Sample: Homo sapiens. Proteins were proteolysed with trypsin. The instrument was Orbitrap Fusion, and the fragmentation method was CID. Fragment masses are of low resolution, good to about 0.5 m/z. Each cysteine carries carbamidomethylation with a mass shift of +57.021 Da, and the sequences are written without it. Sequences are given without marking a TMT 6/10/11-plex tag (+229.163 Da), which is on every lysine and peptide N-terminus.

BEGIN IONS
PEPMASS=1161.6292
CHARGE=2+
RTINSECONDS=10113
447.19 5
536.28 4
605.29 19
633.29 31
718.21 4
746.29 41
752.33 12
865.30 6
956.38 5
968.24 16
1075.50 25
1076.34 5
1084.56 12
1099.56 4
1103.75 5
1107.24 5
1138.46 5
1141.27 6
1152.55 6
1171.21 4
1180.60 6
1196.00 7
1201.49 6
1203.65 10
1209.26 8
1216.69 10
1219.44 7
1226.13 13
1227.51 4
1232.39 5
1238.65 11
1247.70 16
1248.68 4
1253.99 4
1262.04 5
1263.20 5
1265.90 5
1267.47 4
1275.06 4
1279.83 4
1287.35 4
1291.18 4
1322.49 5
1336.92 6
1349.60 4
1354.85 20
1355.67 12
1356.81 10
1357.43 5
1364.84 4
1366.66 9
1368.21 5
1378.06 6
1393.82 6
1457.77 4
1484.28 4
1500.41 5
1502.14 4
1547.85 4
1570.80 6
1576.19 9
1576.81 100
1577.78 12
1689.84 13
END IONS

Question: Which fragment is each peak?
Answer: 536.28 [y2+], 752.33 [y4+], 865.30 [y5+], 1075.50 [y7+], 1238.65 [y8+], 1366.66 [y9+], 1576.81 [y11+], 1689.84 [y12+], 447.19 [b2+], 633.29 [b3+], 746.29 [b4+], 956.38 [b6+], 1084.56 [b7+], 1247.70 [b8+], 1457.77 [b10+], 1570.80 [b11+], 1349.60 [y9-NH3+], 605.29 [a3+], 1152.55 [precursor-H2O++], 1076.34 [y7+ isotope], 1248.68 [b8+ isotope], 1577.78 [y11+ isotope]

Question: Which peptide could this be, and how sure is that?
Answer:
1) CGWIPIQYPIISECK (99%)

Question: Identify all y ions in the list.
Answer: y2, y4, y5, y7, y8, y9, y11 and y12.

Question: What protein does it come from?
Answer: Noggin (NOG, Q13253), residues 215 to 229.